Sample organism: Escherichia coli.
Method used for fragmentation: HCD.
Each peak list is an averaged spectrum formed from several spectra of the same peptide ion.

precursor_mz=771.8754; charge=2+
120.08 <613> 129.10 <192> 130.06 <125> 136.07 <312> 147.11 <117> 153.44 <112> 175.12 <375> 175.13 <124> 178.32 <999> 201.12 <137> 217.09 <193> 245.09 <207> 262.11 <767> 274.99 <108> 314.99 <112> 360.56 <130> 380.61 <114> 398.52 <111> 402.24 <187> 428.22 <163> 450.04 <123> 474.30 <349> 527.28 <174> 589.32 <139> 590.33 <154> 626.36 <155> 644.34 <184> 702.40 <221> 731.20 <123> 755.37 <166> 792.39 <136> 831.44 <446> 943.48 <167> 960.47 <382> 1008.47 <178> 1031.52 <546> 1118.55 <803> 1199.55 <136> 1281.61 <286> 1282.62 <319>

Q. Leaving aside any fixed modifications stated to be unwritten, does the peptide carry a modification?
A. Nope.

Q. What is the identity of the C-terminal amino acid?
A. That is arginine (R).

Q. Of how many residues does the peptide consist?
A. Residue count: 13.

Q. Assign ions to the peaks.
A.
| m/z | ion |
|---|---|
| 175.12 | y1 +R |
| 474.30 | y4 +SVI |
| 589.32 | y5 +D |
| 702.40 | y6 +L |
| 831.44 | y7 +E |
| 960.47 | y8 +E |
| 1031.52 | y9 +A |
| 1118.55 | y10 +S |
| 1281.61 | y11 +Y |
| 262.11 | b2 +FN |
| 245.09 | b2-NH3 |
| 120.08 | imm F |
| 136.07 | imm Y |
| 1282.62 | y11 13C |

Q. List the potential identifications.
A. FNYSAEELDSVIR 99%

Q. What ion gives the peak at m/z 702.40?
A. m/z 702.40 = y6; the last 6 residues (LDSVIR), charge 1+.

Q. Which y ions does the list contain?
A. y1, y4, y5, y6, y7, y8, y9, y10 and y11.

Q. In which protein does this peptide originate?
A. Glutamate synthase [NADPH] large chain (gltB, P09831), residues 461 to 473.

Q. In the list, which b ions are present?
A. b2.